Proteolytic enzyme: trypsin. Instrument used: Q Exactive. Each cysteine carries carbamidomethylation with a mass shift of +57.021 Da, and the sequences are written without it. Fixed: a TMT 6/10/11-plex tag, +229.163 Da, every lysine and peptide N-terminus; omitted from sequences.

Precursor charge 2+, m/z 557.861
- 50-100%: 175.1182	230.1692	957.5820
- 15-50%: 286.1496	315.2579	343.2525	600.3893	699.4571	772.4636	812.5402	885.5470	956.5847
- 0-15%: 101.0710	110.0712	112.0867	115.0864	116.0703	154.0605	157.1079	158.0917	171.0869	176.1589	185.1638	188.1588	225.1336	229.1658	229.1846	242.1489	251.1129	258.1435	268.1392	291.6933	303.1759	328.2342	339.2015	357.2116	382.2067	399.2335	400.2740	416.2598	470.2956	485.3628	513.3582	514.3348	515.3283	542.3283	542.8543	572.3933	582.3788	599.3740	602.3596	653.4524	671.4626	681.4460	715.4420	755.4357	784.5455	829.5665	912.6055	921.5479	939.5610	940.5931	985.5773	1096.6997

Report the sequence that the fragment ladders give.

Charge 2+ and m/z 557.861 put the neutral mass of the precursor at 1113.707 Da.

y ladder, starting at 19.018 for water plus a proton, read from the C-terminus:
y1 175.1182: +156.1004 = R
y2 303.1759: +128.0577 = Q
y3 416.2598: +113.0839 = L/I
y4 515.3283: +99.0685 = V
y5 602.3596: +87.0313 = S
y6 715.4420: +113.0824 = L/I
y7 772.4636: +57.0216 = G
How far from the last y ion to MH+? 342.25 = L/I with the terminal +229.16

We read the b series from the N-terminus, starting from a proton (1.007):
b1 343.2525: +342.2452 = L/I with the terminal +229.16
b2 400.2740: +57.0215 = G
b3 513.3582: +113.0842 = L/I
b4 600.3893: +87.0311 = S
b5 699.4571: +99.0678 = V
b6 812.5402: +113.0831 = L/I
b7 940.5931: +128.0529 = Q
MH+ minus water minus the last b ion: 156.11 = R

The spectrum is assigned to IGISVIQR, calculated mass 1113.707 Da. Note that the steps do not separate L from I.

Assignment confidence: 0.99
Assigned peaks: 101.0710 is imm(Q), 112.0867 is imm(R-NH3), 157.1079 is y1-H2O, 158.0917 is y1-NH3, 175.1182 is y1, 230.1692 is tag ion, 242.1489 is internal IQ, 258.1435 is internal GIS, 286.1496 is y2-NH3, 303.1759 is y2, 315.2579 is a1, 343.2525 is b1, 357.2116 is internal GISV, 399.2335 is y3-NH3, 400.2740 is b2, 416.2598 is y3, 485.3628 is a3, 513.3582 is b3, 515.3283 is y4, 572.3933 is a4, 582.3788 is b4-H2O, 600.3893 is b4, 602.3596 is y5, 671.4626 is a5, 681.4460 is b5-H2O, 699.4571 is b5, 715.4420 is y6, 755.4357 is y7-NH3, 772.4636 is y7, 784.5455 is a6, 812.5402 is b6, 912.6055 is a7, 940.5931 is b7